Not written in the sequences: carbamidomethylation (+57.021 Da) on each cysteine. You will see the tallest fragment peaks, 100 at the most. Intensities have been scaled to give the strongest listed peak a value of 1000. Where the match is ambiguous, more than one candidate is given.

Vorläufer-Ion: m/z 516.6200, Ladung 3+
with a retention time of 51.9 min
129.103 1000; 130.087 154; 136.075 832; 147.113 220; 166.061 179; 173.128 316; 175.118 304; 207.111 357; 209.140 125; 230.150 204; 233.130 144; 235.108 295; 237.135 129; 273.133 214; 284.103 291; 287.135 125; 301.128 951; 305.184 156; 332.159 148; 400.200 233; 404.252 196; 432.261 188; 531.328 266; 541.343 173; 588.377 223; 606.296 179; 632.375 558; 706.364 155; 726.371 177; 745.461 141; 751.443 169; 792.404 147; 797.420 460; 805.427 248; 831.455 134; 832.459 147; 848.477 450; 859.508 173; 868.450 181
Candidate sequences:
1. YHVATKPYAIVGTK, probability 99%
Modifications: none
Chemical formula: C73H114N18O19
Theoretical neutral mass: 1546.8508 Da
Bonds covered: 8 of 13
From protein: NADH dehydrogenase [ubiquinone] 1 beta subcomplex subunit 6 (Ndufb6, A6IIR1)
Protein positions: 88-101
Peak labels: 129.103 (y1-H2O+), 130.087 (y1-NH3+), 136.075 (immonium Y), 147.113 (y1+), 207.111 (internal YA-CO), 209.140 (internal HV-CO), 230.150 (y2-H2O+), 235.108 (internal YA), 237.135 (internal HV), 273.133 (a2+), 301.128 (b2+), 305.184 (y3+), 332.159 (internal PYA), 400.200 (b3+), 404.252 (y4+), 588.377 (y6+), 751.443 (y7+), 797.420 (b7+), 831.455 (y8-NH3+), 848.477 (y8+)

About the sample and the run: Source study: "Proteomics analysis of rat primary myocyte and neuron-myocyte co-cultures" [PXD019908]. Sample source (organism): Rattus norvegicus. The sample: material: neonatal cardiomyocyte and sympathetic neuron co-culture cells; treatment: co-culture with sympathetic stellate neurons. The peptides come from proteins digested with trypsin. Acquisition instrument: Q Exactive.